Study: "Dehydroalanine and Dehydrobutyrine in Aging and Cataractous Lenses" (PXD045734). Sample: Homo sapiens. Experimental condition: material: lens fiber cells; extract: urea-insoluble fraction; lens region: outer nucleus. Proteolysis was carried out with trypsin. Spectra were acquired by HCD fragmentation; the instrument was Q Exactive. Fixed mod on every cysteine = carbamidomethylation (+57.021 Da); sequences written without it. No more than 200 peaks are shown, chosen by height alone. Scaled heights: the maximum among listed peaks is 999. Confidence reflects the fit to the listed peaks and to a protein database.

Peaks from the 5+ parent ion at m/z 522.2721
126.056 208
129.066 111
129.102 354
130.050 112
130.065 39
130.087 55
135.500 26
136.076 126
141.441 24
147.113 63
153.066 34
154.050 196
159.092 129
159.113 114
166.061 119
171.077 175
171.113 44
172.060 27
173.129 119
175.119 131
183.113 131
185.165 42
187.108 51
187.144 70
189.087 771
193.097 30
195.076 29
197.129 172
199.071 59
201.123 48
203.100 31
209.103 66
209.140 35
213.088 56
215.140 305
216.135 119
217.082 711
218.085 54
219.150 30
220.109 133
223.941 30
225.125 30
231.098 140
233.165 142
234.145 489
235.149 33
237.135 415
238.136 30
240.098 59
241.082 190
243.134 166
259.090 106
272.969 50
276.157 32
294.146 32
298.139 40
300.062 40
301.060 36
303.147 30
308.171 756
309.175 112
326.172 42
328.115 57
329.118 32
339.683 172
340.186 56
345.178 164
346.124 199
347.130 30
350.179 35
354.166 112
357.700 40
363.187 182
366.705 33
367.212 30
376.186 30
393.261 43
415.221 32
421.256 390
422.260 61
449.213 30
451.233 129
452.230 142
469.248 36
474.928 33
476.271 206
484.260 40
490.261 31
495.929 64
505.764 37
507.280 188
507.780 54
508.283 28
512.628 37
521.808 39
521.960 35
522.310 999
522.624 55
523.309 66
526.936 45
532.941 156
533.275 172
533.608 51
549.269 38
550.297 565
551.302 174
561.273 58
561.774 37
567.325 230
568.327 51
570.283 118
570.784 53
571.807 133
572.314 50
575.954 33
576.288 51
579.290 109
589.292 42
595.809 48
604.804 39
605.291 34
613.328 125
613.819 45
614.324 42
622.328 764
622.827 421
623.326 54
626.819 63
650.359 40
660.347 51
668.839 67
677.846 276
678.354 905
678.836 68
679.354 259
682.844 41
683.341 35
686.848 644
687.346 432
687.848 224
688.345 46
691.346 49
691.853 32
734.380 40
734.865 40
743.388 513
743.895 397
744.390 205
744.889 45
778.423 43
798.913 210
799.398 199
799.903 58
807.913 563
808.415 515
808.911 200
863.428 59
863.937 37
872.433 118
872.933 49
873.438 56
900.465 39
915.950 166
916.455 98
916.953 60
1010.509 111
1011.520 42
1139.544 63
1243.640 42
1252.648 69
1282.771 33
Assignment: VHALEQVSQ[Deamidated]ELETQ[Deamidated]LRMHLESK
Assignment confidence: 0.95
Mods: deamidation on Q9 and deamidation on Q14 | Elemental formula: C111H183N31O39S | Bond coverage: 19 of 21 | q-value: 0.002 | From protein: Phakinin (BFSP2, Q13515) | Residues: 122-143 | Neutral mass: 2606.324 Da
Ions assigned: 129.102 y1-H2O, 130.087 y1-NH3, 147.113 y1, 159.113 int(VS-CO), 187.108 int(VS), 189.087 int(SQ[Deamidated]-CO), 199.071 int(SQ[Deamidated]-H2O), 203.100 int(ET-CO), 209.103 int(HA), 209.140 a2, 213.088 int(ET-H2O), 215.140 int(LE-CO), 216.135 y2-H2O, 217.082 int(SQ[Deamidated]), 218.085 int(SQ[Deamidated]) 13C, 225.125 int(LE-H2O), 231.098 int(ET), 234.145 y2, 235.149 y2 13C, 237.135 b2, 238.136 b2 13C, 241.082 int(Q[Deamidated]E-H2O), 243.134 int(LE), 259.090 int(Q[Deamidated]E), 308.171 b3, 309.175 b3 13C, 328.115 int(SQ[Deamidated]E-H2O), 339.683 b6^2+, 340.186 b6^2+ 13C, 345.178 y3-H2O, 346.124 int(SQ[Deamidated]E), 347.130 int(SQ[Deamidated]E) 13C, 363.187 y3, 393.261 a4, 415.221 y10^3+, 421.256 b4, 422.260 b4 13C, 451.233 int(HALE), 476.271 y4, 495.929 y12^3+, 507.280 y8^2+, 507.780 y8^2+ 13C, 508.283 y8^2+ 13C2, 550.297 b5, 551.302 b5 13C, 571.807 y9^2+, 613.328 y5, 613.819 y10-NH3^2+, 614.324 y10-NH3^2+ 13C, 622.328 y10^2+, 622.827 y10^2+ 13C, 623.326 y10^2+ 13C2, 650.359 a6, 660.347 b6-H2O, 677.846 y11-H2O^2+, 678.354 b6, 679.354 b6 13C, 682.844 b12^2+, 683.341 b12^2+ 13C, 686.848 y11^2+, 687.346 y11^2+ 13C, 687.848 y11^2+ 13C2, 688.345 y11^2+ 13C3, 734.380 y12-H2O^2+, 743.388 y12^2+, 743.895 y12^2+ 13C, 744.390 y12^2+ 13C2, 744.889 y12^2+ 13C3, 798.913 y13-H2O^2+, 799.398 y13-NH3^2+, 799.903 y13-NH3^2+ 13C, 807.913 y13^2+, 808.415 y13^2+ 13C, 808.911 y13^2+ 13C2, 863.428 y14-H2O^2+, 863.937 y14-H2O^2+ 13C, 872.433 y14^2+, 872.933 y14^2+ 13C, 873.438 y14^2+ 13C2, 900.465 y7, 915.950 y15^2+, 916.455 y15^2+ 13C, 916.953 y15^2+ 13C2, 1243.640 y10